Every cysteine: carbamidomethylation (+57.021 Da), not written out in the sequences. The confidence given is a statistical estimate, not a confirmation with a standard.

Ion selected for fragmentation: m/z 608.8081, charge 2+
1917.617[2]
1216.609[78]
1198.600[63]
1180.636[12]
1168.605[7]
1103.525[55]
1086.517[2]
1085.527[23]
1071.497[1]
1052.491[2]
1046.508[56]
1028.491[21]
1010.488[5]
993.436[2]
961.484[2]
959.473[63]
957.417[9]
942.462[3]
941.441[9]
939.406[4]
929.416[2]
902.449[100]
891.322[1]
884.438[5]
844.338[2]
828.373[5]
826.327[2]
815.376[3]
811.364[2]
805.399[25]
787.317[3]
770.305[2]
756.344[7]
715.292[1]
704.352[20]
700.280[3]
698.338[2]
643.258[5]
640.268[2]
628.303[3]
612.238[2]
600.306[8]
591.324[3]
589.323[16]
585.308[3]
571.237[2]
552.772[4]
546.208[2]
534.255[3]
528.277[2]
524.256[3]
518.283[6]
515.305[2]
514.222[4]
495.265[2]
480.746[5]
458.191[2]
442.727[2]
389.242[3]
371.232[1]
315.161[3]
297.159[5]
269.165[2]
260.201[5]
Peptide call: LGSGPTDAEEIK
Confidence: very strong
Close rivals: none in contention
Formula: C51H85N13O21; Mass error: +2.8 ppm; Share of listed intensity explained: 75%; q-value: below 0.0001; Precursor neutral mass: 1215.602 Da; Stretches of unproven order: I11-K12
Peaks accounted for: y2 (260.201); y3 (389.242); y4 (518.283); y5 (589.323); y6 (704.352); y7 (805.399); y8 (902.449); y9 (959.473); y10 (1046.508); y11 (1103.525); b7 (628.303); b9 (828.373); b10 (957.417); y3-H2O (371.232); y8-H2O (884.438); y8-H2O++ (442.727); y9-NH3 (942.462); y10-H2O (1028.491); y11-H2O (1085.527); y11-NH3 (1086.517); b4-H2O (297.159); b6-H2O (495.265); b10-H2O (939.406); b11-H2O (1052.491); p-NH3++ (600.306); p (1216.609); internal-PTDAEE (643.258)

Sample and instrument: The sample was obtained from Phytophthora nicotianae. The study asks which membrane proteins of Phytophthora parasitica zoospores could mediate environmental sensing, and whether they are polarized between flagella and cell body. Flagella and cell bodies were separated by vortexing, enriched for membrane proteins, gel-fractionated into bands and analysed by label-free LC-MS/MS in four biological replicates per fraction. Proteolysis: trypsin. The instrument was timsTOF Pro.